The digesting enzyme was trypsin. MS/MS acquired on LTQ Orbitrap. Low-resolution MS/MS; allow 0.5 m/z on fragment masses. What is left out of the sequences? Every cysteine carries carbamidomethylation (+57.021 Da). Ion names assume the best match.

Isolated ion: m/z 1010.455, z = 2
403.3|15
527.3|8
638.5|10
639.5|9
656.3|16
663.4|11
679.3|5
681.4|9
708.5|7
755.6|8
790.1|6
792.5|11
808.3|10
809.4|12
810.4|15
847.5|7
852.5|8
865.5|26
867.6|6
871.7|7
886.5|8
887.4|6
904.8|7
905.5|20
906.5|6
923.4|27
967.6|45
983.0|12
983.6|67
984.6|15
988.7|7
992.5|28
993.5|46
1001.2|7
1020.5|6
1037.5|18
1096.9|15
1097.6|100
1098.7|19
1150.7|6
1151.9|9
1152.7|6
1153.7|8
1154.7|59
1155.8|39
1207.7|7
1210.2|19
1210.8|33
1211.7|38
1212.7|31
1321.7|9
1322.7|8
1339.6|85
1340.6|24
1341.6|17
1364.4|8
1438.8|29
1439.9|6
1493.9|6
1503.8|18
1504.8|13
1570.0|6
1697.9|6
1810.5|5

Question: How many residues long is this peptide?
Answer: 18 residues.

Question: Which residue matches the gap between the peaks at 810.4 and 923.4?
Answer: Spacing 113.0 -> leucine or isoleucine (L/I), residue mass 113.1.

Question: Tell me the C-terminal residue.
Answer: Lysine [K].

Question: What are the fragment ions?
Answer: 527.3 = y5 | 638.5 = y6-H2O | 656.3 = y6 | 663.4 = b6-H2O | 681.4 = b6 | 755.6 = y7 | 792.5 = b7-H2O | 810.4 = b7 | 871.7 = y16^2 | 886.5 = y8 | 905.5 = b8-H2O | 906.5 = b8-H2O M+1 | 923.4 = b8 | 983.6 = y9 | 984.6 = y9 M+1 | 1020.5 = b9-NH3 | 1037.5 = b9 | 1097.6 = y10 | 1098.7 = y10 M+1 | 1210.8 = y11 | 1321.7 = y12-H2O | 1339.6 = y12 | 1340.6 = y12 M+1 | 1364.4 = b12 | 1438.8 = y13 | 1439.9 = y13 M+1 | 1493.9 = b13 | 1570.0 = y14

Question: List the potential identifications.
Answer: YDATMVEINPMVEDSDGK[Label:13C(6)]
Reliability: near certain

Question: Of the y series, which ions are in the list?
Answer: y5, y6, y7, y8, y9, y10, y11, y12, y13, y14 and y16.

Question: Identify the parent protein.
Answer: Succinate--CoA ligase [ADP-forming] subunit beta, mitochondrial (Sucla2, Q9Z2I9), residues 250 to 267.